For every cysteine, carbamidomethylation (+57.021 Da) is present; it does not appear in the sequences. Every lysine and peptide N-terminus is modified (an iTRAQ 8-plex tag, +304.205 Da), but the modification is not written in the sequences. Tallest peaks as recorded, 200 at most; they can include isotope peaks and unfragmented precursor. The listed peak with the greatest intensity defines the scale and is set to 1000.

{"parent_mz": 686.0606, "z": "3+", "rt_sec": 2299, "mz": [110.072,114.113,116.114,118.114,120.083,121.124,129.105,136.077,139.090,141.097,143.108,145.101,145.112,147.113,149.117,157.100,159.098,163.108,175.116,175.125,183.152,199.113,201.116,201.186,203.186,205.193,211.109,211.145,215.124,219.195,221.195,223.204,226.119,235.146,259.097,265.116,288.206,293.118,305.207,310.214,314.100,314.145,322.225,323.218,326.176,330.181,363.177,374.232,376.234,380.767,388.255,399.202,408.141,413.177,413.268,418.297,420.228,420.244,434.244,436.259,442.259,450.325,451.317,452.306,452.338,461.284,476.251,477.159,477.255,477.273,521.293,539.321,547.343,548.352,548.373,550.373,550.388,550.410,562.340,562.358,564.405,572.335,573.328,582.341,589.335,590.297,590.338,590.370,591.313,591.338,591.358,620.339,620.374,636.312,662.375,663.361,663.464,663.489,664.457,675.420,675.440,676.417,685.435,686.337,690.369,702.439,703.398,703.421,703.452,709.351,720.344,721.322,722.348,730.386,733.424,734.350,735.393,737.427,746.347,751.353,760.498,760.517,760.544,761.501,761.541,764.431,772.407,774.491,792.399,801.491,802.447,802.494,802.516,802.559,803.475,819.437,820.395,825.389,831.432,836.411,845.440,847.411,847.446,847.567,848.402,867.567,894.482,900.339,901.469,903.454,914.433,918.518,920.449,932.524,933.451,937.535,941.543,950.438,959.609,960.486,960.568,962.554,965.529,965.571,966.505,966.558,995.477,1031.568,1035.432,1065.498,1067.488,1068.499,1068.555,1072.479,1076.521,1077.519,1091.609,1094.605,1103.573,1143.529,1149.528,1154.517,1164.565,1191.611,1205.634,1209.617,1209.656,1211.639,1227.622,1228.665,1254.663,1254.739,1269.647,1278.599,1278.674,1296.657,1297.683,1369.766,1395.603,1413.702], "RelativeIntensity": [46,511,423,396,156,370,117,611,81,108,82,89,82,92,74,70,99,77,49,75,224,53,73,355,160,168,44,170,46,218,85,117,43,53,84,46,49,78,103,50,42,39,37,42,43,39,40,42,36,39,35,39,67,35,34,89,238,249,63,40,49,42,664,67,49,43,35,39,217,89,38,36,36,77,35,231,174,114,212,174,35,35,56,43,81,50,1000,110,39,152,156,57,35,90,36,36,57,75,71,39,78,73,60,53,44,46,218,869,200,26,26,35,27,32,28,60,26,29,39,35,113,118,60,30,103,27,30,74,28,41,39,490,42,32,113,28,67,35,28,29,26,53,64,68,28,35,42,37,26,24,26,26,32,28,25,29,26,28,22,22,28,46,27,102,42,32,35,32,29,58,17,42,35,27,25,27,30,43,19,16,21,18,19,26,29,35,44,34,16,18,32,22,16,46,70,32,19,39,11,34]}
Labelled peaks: b3 = 590.338, b4 = 703.421, y1 = 451.317, immonium Y = 136.077, tag reporter = 114.113, b5 = 802.494, tag reporter = 116.114, tag reporter = 118.114, b1 = 420.244, b2 = 477.255, y2 = 550.388, a3 = 562.358, b3 M+1 = 591.338, y4 = 760.517, b6 = 965.571, b9-H2O = 1278.674, y5 = 847.567, internal YED = 408.141, y3 = 663.464, b7 = 1094.605, y4²⁺ = 380.767, b8 = 1209.617, b3-H2O = 572.335, y8 = 1254.663, b9 = 1296.657, y7 = 1091.609, b8-H2O = 1191.611
Ranking:
  DGLIVYEDSPLVK (prob. 99%)
Modifications: only the fixed ones; Elemental formula: C80[13C]14H154N20[15N]2O28; Error: -5.5 ppm; Bond coverage: 12 of 12; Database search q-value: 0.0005; Protein: VWFA domain-containing protein (VWA8, A0ABI7Y807); Position in protein: 824-836; Species: Felis catus; Order taken from the database: none

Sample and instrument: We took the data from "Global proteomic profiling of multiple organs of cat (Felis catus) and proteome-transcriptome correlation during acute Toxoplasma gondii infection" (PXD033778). Derived from Felis catus. Protein cleavage by trypsin. Spectrometer: TripleTOF 5600.